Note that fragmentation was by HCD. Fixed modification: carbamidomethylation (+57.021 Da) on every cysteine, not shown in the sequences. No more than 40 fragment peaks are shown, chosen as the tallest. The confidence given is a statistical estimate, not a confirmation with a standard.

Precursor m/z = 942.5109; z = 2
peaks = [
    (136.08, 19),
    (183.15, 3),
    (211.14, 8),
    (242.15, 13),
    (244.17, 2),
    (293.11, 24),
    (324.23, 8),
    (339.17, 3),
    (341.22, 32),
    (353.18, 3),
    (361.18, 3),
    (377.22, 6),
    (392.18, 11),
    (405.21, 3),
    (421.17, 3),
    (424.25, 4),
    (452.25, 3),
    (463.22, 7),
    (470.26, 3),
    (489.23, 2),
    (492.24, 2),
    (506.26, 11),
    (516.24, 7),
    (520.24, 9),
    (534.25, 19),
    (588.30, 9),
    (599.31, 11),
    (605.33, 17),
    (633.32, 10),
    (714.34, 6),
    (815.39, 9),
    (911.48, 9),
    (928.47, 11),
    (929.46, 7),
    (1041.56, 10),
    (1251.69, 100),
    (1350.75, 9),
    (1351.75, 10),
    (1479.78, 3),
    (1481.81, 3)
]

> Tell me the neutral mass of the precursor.
1883.007 Da = 2 × (m/z − 1.00728).

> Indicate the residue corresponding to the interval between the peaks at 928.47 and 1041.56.
For a gap of 113.09, the match is leucine or isoleucine (L/I), with residue mass 113.08.

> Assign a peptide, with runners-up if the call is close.
AGIYEVPIIITDSGNPPK (confident)

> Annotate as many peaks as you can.
136.08 -> Y immonium; 183.15 -> int. PI-CO; 211.14 -> int. PI; 242.15 -> b3; 244.17 -> y2; 293.11 -> int. YE; 324.23 -> int. PII; 341.22 -> y3; 377.22 -> a4; 392.18 -> int. YEV; 405.21 -> b4; 463.22 -> int. GIYE; 489.23 -> int. YEVP; 506.26 -> a5; 516.24 -> b5-H2O; 534.25 -> b5; 599.31 -> y6; 605.33 -> a6; 633.32 -> b6; 714.34 -> y7; 815.39 -> y8; 928.47 -> y9; 1041.56 -> y10; 1251.69 -> y12; 1350.75 -> y13; 1351.75 -> y13 isotope; 1479.78 -> y14

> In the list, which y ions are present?
y2, y3, y6, y7, y8, y9, y10, y12, y13 and y14.

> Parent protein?
Cadherin-2 (CDH2, P19022), residues 673 to 690.